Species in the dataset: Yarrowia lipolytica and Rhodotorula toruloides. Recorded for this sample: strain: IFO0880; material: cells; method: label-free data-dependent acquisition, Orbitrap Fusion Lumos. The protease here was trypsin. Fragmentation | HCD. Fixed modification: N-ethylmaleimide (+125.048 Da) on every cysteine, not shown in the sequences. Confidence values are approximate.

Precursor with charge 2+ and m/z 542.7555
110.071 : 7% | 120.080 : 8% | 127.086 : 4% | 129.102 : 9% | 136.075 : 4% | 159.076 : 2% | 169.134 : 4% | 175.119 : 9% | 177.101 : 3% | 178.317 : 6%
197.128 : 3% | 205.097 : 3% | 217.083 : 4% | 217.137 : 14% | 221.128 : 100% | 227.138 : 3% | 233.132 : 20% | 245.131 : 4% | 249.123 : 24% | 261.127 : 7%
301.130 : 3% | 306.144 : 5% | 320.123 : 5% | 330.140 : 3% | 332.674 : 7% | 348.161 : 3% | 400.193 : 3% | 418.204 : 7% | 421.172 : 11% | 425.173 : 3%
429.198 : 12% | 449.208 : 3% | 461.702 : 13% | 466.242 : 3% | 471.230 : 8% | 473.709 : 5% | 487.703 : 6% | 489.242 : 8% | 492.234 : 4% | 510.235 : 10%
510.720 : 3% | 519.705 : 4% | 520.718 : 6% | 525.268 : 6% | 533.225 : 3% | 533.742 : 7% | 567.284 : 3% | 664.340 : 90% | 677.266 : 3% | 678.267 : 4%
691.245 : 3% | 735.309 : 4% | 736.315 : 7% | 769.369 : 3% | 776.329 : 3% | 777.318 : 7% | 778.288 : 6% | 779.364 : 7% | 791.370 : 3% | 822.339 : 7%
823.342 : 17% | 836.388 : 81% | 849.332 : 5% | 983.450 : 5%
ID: TFGDPTYQR
Chance of being right: 0.99
Also possible: nothing close
Molecular formula: C48H69N13O16
Precursor error: -1.9 ppm
Intensity explained: 58%
Bonds covered: 7 of 8
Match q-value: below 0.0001
Cleavage: one end was not made by the enzyme
Order taken from the database: Y7-Q8
Annotation:
mz,ion
120.080,F immonium
136.075,Y immonium
175.119,y1
177.101,int. FG-CO
205.097,int. FG
221.128,a2
249.123,b2
306.144,b3
320.123,int. FGD
332.674,y5^2
421.172,b4
449.208,y3-NH3
466.242,y3
492.234,y8^2
567.284,y4
664.340,y5
779.364,y6
836.388,y7
983.450,y8